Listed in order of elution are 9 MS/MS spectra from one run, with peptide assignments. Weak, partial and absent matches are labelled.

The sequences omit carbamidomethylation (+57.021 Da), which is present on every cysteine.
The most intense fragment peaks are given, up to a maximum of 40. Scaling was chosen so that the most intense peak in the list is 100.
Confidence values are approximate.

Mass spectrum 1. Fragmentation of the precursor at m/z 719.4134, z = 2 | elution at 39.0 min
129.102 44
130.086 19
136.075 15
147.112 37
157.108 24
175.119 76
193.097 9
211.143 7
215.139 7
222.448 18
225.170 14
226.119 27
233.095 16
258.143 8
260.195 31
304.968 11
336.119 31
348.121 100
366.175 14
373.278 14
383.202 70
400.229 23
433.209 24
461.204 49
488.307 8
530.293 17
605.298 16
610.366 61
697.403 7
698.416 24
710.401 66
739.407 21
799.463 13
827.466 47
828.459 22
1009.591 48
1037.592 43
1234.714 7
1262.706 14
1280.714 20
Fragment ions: 175.119 = y1 | 400.229 = y3 | 610.366 = y5 | 739.407 = y6 | 1280.714 = y11 | 698.416 = b6 | 827.466 = b7 | 1037.592 = b9 | 1262.706 = b11 | 157.108 = y1-H2O | 383.202 = y3-NH3 | 799.463 = a7 | 1234.714 = a11 | 710.401 = parent-NH3(2+) | 211.143 = int PI | 226.119 = int PQ
Top candidate: RLVVTEEPIPQR with an M+1 precursor (0.90)
Bond coverage: 5 of 11

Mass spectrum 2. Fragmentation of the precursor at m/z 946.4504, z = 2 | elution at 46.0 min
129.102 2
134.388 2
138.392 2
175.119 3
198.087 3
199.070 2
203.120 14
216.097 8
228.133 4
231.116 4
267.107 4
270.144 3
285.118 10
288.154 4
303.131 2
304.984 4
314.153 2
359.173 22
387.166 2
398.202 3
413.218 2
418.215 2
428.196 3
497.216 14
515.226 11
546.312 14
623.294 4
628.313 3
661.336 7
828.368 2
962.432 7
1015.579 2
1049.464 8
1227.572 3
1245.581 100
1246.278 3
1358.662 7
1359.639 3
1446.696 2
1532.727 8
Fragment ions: 175.119 = y1 | 418.215 = y3 | 546.312 = y4 | 661.336 = y5 | 962.432 = y8 | 1049.464 = y9 | 1245.581 = y11 | 623.294 = y11(2+) | 1358.662 = y12 | 1532.727 = y14 | 231.116 = b2 | 359.173 = b3 | 1227.572 = y11-H2O | 428.196 = b4-H2O | 515.226 = b5-H2O | 628.313 = b6-H2O | 203.120 = a2 | 198.087 = int QS-H2O | 216.097 = int QS | 228.133 = int VQ | 270.144 = int SSI-H2O | 285.118 = int QSS-H2O | 288.154 = int SSI | 303.131 = int QSS
Top candidate: MVQSSIPVSGEDDKWGR with an M+1 precursor (0.99)
Bond coverage: 10 of 16

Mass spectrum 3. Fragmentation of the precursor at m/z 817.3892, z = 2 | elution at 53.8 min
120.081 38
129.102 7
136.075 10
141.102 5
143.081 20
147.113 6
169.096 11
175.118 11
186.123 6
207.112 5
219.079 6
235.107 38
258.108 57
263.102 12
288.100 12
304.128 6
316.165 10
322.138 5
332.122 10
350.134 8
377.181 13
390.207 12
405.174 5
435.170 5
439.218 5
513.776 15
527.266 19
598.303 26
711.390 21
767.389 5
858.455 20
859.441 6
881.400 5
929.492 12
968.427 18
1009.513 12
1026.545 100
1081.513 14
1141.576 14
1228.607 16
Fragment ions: 147.113 = y1 | 439.218 = y3 | 881.400 = y7 | 968.427 = y8 | 1081.513 = y9 | 219.079 = b2 | 129.102 = y1-H2O | 288.100 = b3-H2O | 435.170 = b4-H2O | 120.081 = Imm-F | 136.075 = Imm-Y
Top candidate: MSSFVISANEQYEK with an M+1 precursor (0.90)
Bond coverage: 6 of 13

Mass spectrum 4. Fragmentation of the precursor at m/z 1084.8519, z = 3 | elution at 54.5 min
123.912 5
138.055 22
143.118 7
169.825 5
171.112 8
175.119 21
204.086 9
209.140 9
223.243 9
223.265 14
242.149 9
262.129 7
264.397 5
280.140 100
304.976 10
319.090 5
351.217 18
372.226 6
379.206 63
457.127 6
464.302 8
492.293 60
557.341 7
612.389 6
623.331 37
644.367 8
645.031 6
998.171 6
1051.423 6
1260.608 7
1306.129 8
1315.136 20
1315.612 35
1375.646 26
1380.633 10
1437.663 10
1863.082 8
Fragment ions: 175.119 = y1 | 557.341 = y5 | 644.367 = y6 | 1260.608 = y11 | 1375.646 = y12 | 1315.136 = y23(2+) | 1380.633 = y24(2+) | 280.140 = b3 | 379.206 = b4 | 492.293 = b5 | 623.331 = b6 | 1306.129 = y23-H2O(2+) | 262.129 = b3-H2O
Top candidate: AAHVLMPHESTVEHTHVDINEMESPLATR with an M+1 precursor (0.90)
Bond coverage: 9 of 28

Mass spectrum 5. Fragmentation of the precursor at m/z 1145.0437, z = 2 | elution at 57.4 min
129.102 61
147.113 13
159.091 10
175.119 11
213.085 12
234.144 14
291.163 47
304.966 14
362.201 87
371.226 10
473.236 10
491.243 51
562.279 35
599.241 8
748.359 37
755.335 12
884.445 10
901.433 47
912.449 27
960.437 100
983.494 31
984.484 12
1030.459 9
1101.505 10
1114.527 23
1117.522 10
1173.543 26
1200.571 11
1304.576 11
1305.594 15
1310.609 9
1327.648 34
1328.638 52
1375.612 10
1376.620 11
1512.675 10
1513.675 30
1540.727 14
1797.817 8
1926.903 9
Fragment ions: 147.113 = y1 | 234.144 = y2 | 291.163 = y3 | 362.201 = y4 | 491.243 = y5 | 562.279 = y6 | 748.359 = y7 | 960.437 = y9 | 1173.543 = y12 | 1304.576 = y13 | 1375.612 = y14 | 1512.675 = y15 | 371.226 = b3 | 912.449 = b7 | 983.494 = b8 | 1114.527 = b9 | 1327.648 = b12 | 129.102 = y1-H2O | 473.236 = y5-H2O | 1310.609 = b12-NH3 | 213.085 = int PD | 599.241 = int PDWAE | 159.091 = Imm-W | 1376.620 = y14 isotope | 1513.675 = y15 isotope
Top candidate: LKEEFQHAMGGVPDWAEAGSK with an M+2 precursor (0.98)
Bond coverage: 13 of 20

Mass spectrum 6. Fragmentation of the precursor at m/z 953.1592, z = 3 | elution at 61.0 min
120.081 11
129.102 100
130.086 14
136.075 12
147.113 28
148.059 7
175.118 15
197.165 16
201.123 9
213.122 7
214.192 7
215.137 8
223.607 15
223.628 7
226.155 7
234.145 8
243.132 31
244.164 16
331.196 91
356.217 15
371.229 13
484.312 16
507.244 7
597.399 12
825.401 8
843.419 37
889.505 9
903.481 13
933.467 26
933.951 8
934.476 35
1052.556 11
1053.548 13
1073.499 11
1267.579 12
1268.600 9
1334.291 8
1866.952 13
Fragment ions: 147.113 = y1 | 234.145 = y2 | 331.196 = y3 | 843.419 = y9 | 1073.499 = y11 | 1267.579 = y13 | 933.467 = y19(2+) | 371.229 = b3 | 484.312 = b4 | 597.399 = b5 | 889.505 = b7 | 129.102 = y1-H2O | 130.086 = y1-NH3 | 825.401 = y9-H2O | 1866.952 = b17-NH3 | 214.192 = a2 | 201.123 = int TV | 215.137 = int IE-CO | 243.132 = int IE | 356.217 = int IEI | 507.244 = int IEYT | 136.075 = Imm-Y
Top candidate: KIEIIEYTPTVTSLGHTEPGGEATPSK with an M+2 precursor (0.90)
Bond coverage: 11 of 26

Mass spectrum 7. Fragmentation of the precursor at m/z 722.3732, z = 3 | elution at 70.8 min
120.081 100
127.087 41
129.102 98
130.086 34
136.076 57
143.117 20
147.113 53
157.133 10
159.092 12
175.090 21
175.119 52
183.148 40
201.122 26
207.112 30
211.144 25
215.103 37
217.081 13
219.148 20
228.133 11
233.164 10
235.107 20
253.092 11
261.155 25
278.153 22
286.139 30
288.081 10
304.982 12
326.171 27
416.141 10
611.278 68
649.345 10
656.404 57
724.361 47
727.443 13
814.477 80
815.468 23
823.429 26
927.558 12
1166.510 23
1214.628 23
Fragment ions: 175.119 = y1 | 656.404 = y6 | 727.443 = y7 | 814.477 = y8 | 927.558 = y9 | 1214.628 = y12 | 253.092 = b2 | 611.278 = b6 | 724.361 = b7 | 823.429 = b8 | 286.139 = int GDI | 288.081 = int N[+0.9840]GD | 416.141 = int QN[+0.9840]GD
Top candidate: DHSSLALVQN[+0.9840]GDISAPSAILR (0.90)
Mass error: -6.8 ppm
Bond coverage: 10 of 20

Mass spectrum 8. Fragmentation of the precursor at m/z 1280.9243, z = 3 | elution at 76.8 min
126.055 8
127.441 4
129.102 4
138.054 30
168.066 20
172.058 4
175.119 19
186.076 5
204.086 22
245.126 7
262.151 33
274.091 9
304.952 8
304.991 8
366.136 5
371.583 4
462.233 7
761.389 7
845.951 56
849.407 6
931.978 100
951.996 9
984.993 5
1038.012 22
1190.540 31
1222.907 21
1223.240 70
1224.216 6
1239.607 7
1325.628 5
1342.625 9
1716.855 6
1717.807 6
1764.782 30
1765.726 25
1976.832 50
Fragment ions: 175.119 = y1 | 262.151 = y2 | 462.233 = y4 | 761.389 = y7 | 1190.540 = y10 | 1976.832 = y17 | 1222.907 = y33(3+) | 931.978 = b18(2+) | 1038.012 = b20(2+) | 245.126 = y2-NH3 | 1223.240 = y33(3+) isotope
Top candidate: GDPFAALSVRPSAQPRPDPDSWGEDNWEGLEAESR with an M+2 precursor (0.60); else something unlisted (0.40)

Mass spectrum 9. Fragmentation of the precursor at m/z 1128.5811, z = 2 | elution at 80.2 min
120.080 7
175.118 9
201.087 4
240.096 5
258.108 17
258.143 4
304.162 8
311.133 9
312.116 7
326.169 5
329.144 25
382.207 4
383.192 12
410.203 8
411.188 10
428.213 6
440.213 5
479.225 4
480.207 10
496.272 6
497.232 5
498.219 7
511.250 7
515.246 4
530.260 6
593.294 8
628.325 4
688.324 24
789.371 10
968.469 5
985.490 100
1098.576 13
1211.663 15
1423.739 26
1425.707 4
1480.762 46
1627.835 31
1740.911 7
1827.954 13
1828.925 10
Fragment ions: 175.118 = y1 | 304.162 = y2 | 688.324 = y6 | 789.371 = y7 | 985.490 = y9 | 1098.576 = y10 | 1211.663 = y11 | 1423.739 = y13 | 1480.762 = y14 | 1627.835 = y15 | 1740.911 = y16 | 1827.954 = y17 | 258.108 = b2 | 329.144 = b3 | 428.213 = b4 | 515.246 = b5 | 628.325 = b6 | 968.469 = y9-NH3 | 240.096 = b2-H2O | 311.133 = b3-H2O | 312.116 = b3-NH3 | 410.203 = b4-H2O | 411.188 = b4-NH3 | 497.232 = b5-H2O | 498.219 = b5-NH3 | 201.087 = int EA | 258.143 = int AVS | 326.169 = int PDL | 383.192 = int GPDL | 120.080 = Imm-F
Top candidate: QEAVSLFGPDLIPVTPASEER with an M+1 precursor (0.99)
Bond coverage: 14 of 20

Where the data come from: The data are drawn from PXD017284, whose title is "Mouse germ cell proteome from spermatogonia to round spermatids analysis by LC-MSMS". The sample analysed here came from Mus musculus. Proteomic profiling of mouse male germ cells isolated at nine sub-stages of spermatogenesis, from spermatogonia through meiosis to round spermatids. Each sample's peptides were split into five high-pH fractions and each fraction was analysed three times. The sample: material: male germ cells; fraction: fraction 2. Enzyme used for proteolysis: trypsin. Acquisition: HCD on Q Exactive HF.